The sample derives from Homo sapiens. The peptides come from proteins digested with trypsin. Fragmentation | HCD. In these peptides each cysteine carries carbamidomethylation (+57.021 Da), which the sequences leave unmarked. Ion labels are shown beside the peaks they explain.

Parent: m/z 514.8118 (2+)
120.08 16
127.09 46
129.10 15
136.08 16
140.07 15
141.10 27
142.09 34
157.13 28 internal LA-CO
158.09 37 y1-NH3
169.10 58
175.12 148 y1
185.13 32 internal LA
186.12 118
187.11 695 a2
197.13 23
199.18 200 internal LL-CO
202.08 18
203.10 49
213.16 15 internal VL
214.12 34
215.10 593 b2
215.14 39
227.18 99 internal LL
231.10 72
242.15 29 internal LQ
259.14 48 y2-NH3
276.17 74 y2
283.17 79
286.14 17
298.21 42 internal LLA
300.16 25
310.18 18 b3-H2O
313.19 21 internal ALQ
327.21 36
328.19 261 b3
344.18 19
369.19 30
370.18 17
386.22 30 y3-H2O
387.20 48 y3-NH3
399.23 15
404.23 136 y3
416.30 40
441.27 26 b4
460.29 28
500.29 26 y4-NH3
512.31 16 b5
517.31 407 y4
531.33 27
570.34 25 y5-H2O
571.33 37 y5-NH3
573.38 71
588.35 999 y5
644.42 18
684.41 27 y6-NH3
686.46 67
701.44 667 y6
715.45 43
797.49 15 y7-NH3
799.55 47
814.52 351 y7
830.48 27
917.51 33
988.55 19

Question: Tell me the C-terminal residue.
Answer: Arginine (R)

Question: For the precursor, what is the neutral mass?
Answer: By the relation M = (m/z − 1.00728) × 2, M is 1027.609 Da.

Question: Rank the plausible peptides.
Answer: N[Deamidated]VLLALQTR - 0.99

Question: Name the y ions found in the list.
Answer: y1, y2, y3, y4, y5, y6 and y7.

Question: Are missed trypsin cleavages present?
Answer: Missed cleavages: none.

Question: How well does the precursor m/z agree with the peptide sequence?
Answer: The theoretical value, m/z 514.8086, yields a relative error of +6.3 ppm.

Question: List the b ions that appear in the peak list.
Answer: b2, b3, b4 and b5.